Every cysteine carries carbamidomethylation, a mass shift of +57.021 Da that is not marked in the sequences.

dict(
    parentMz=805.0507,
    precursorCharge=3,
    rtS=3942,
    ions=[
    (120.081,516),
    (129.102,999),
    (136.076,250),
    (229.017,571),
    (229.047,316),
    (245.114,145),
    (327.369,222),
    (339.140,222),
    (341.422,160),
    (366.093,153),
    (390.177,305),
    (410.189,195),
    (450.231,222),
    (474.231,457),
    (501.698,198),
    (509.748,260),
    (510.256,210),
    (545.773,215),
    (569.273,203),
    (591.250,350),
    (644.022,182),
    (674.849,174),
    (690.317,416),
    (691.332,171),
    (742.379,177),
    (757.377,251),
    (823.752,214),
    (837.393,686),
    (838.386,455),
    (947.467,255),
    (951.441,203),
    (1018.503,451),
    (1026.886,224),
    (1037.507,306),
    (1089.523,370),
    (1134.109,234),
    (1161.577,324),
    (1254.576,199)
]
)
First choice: GKYTPSGQAGAAASESLFVSNHAY
Reliability: 0.85
Alternative assignments: anything else (confidence 0.15)
PTMs: none; Formula: C106H157N29O36; Monoisotopic mass: 2412.1346 Da; Mass error: -1.8 ppm; Explained intensity: 49%; Bonds covered: 10 of 23
Assignments: 120.081 imm F; 136.076 imm Y; 339.140 internal SNH; 390.177 y3; 410.189 y7-H2O++; 450.231 b4; 474.231 b10++; 509.748 b11++; 510.256 y9-H2O++; 591.250 y5; 690.317 y6; 691.332 b7; 837.393 y7; 947.467 b10; 1018.503 b11; 1037.507 y9; 1089.523 b12

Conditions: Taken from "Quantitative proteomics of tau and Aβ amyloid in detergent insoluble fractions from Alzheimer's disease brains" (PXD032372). The sample analysed here came from Homo sapiens. Sample conditions: material: frontal cortex; clinical group: Alzheimer's disease. Proteins were proteolysed with Lys-N. Note that the data were acquired on Orbitrap Eclipse with HCD fragmentation.